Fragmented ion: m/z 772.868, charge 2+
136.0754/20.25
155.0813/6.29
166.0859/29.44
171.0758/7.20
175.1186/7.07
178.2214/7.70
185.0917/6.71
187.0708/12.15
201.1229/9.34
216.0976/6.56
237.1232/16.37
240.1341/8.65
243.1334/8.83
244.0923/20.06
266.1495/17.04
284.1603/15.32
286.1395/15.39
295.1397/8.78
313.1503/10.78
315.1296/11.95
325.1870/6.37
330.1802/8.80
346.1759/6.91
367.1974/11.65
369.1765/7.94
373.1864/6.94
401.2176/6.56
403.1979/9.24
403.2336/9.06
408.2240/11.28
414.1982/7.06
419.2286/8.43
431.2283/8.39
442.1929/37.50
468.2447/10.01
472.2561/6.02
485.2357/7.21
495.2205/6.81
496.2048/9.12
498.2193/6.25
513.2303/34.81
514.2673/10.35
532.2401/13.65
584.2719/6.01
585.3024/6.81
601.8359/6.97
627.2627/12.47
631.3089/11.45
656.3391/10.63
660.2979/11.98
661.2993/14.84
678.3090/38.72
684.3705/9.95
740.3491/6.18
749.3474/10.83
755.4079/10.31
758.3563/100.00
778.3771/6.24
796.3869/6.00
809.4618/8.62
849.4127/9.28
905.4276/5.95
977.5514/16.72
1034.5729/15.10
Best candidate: EGVYTVFAPTNEAF
ID confidence: highly likely, 90%
Alternatives: none
Mods: none; Calculated mass: 1543.7195 Da; Share of listed intensity explained: 38%; Cleavages seen: 6 of 13; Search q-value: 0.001; Order taken from the database: E1-G2, Y4-F7, P9-E12
Marked peaks:
678.31 y6
442.19 internal PTNE
513.23 internal PTNEA
166.09 y1
136.08 imm. Y
237.12 y2
286.14 b3
532.24 b5-H2O
187.07 b2
660.30 y6-H2O
315.13 internal NEA
631.31 b6-H2O
749.35 y7
313.15 internal PTN
849.41 b8-H2O
295.14 internal PTN-H2O
419.23 internal TVFA
778.38 b7-H2O
796.39 b7

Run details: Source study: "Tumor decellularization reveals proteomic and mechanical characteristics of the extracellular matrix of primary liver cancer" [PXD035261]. Organism(s): Homo sapiens. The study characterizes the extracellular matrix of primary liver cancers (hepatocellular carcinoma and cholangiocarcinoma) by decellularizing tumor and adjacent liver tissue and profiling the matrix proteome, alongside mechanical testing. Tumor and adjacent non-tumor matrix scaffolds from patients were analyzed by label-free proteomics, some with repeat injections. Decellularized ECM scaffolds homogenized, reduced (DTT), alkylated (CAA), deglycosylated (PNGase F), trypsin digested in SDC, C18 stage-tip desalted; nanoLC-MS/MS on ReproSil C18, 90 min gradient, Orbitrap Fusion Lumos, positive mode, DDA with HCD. The peptides come from proteins digested with trypsin. Acquisition details: instrument Orbitrap Fusion Lumos, fragmentation HCD.